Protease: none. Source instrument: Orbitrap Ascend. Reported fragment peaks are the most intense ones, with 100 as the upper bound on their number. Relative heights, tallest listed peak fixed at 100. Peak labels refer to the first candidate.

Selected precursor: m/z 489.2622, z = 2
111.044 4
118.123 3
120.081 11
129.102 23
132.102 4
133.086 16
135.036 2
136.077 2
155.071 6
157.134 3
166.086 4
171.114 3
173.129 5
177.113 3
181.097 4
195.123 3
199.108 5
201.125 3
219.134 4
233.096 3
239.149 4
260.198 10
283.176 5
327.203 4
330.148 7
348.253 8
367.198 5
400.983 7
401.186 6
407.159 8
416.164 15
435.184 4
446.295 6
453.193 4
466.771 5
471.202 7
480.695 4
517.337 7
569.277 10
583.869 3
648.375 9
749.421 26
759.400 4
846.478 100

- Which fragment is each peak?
  132.102 y1 +L
260.198 y2 +K
446.295 y4 +SV
517.337 y5 +A
648.375 y6 +M
749.421 y7 +T
846.478 y8 +P
330.148 b3 +MPT
171.114 internal PT-28
181.097 internal PT-18
199.108 internal PT
233.096 internal TM
401.186 internal PTMA

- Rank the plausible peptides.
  {"MPTMASVKL": 0.99}

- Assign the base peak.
  mz=846.478; ion=y8; description=the last 8 residues (PTMASVKL), charge 1+

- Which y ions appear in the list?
  y1, y2, y4, y5, y6, y7 and y8.

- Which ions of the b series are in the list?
  b3.

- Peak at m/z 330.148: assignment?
  m/z 330.148: b3, the first 3 residues (MPT), charge 1+.